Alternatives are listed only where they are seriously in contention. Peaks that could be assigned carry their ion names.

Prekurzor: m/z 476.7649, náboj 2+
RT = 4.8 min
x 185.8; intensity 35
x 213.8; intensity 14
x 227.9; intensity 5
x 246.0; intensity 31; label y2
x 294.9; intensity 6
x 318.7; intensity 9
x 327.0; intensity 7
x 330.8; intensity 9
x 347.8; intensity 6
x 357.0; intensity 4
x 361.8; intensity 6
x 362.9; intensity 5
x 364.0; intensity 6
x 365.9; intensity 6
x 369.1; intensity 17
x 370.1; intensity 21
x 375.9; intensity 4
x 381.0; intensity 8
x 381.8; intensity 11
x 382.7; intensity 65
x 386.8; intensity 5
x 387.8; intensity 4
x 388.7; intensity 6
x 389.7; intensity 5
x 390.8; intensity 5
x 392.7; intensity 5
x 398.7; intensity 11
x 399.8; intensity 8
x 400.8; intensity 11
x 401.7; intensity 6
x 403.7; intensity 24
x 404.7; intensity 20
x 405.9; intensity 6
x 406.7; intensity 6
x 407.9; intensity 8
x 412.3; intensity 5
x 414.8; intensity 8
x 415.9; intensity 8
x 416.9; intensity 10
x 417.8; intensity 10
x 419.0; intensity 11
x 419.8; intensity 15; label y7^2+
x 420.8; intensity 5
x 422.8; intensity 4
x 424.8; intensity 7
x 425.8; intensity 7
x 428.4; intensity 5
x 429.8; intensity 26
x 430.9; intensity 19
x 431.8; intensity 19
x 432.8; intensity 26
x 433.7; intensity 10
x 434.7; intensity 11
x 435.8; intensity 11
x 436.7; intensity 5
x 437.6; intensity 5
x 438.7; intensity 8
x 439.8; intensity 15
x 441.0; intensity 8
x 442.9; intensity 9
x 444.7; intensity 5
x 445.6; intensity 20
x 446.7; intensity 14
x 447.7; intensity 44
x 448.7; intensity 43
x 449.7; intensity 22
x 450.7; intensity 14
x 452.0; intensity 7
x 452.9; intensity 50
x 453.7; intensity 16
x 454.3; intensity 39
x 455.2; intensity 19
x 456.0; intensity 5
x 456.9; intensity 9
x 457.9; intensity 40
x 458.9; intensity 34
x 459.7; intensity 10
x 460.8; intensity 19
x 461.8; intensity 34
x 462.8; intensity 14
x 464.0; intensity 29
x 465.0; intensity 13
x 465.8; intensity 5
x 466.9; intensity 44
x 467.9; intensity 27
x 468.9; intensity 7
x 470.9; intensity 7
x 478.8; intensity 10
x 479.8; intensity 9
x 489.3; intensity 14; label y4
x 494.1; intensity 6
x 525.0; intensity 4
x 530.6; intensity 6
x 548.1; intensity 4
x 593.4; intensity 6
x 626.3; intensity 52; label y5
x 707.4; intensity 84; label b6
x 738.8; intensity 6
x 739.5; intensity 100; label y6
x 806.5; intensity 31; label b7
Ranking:
* [Carbamidomethyl]-GVLHNEVK: toss-up, 50%
Neutral mass: 951.515 Da

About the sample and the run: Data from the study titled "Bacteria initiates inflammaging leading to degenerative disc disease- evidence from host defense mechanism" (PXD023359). Organism: Homo sapiens. Recorded for this sample: clinical group: normal disc. The proteins had been digested by trypsin. Which instrument and fragmentation? LTQ Orbitrap Velos and CID. Fragment tolerance: 0.5 m/z.